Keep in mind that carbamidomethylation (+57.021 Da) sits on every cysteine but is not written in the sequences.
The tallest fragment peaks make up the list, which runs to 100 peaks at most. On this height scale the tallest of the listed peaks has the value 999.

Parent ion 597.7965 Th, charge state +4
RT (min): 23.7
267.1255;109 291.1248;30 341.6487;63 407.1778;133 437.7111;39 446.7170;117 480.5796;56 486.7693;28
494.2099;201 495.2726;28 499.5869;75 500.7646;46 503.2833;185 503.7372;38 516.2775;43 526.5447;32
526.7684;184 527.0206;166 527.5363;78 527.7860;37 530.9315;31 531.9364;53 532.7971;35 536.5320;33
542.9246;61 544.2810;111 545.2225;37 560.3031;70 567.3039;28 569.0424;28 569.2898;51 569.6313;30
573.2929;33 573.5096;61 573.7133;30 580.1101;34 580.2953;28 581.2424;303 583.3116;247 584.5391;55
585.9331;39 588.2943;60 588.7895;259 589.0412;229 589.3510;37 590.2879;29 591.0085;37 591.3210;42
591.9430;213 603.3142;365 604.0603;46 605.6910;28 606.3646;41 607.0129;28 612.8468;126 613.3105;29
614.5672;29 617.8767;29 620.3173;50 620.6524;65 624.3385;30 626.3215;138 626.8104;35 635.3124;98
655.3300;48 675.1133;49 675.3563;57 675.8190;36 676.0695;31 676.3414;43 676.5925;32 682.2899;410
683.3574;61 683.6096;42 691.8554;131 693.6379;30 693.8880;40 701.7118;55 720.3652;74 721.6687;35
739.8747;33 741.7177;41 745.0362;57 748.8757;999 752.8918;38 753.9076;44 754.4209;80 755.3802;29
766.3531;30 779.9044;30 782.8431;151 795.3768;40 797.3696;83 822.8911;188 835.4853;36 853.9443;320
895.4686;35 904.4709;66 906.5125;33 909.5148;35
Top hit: DAAQRQKAEEAAIGGPITSSGGHH (90%)
Molecular formula: C98H158N34O36
Error: -0.4 ppm
Explained intensity: 44%
Organism: Chlamydomonas reinhardtii
Observed mass: 2387.157 Da
Marked peaks: {"y6++": 291.1248, "y7++": 341.6487, "y4": 407.1778, "y9-H2O++": 437.7111, "y9++": 446.7170, "b14+++": 480.5796, "y5": 494.2099, "b15+++": 499.5869, "y11++": 503.7372, "b16+++": 531.9364, "y23++++": 569.0424, "y23++++ isotope": 569.2898, "b17+++": 569.6313, "y6": 581.2424, "b18+++": 603.3142, "b12++": 635.3124, "y7": 682.2899, "b13++": 691.8554, "b14++": 720.3652, "b15-H2O++": 739.8747, "b23+++": 745.0362, "b15++": 748.8757, "y8": 795.3768, "b17++": 853.9443, "b18-H2O++": 895.4686, "b18++": 904.4709}

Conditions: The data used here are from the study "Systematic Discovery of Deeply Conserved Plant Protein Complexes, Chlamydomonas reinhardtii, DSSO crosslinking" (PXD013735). The analysed material came from Chlamydomonas reinhardtii. Conditions of this sample: run type: fraction series; strain: UTEX 90; material: whole-cell native extract; treatment: DSSO crosslinking (0.5 mM, 1 hour); extract: size exclusion chromatography fraction of native extract; fraction: SEC fraction 6. Enzyme: chymotrypsin. The fragmentation method was CID, and the measurements were made on Orbitrap Fusion Lumos.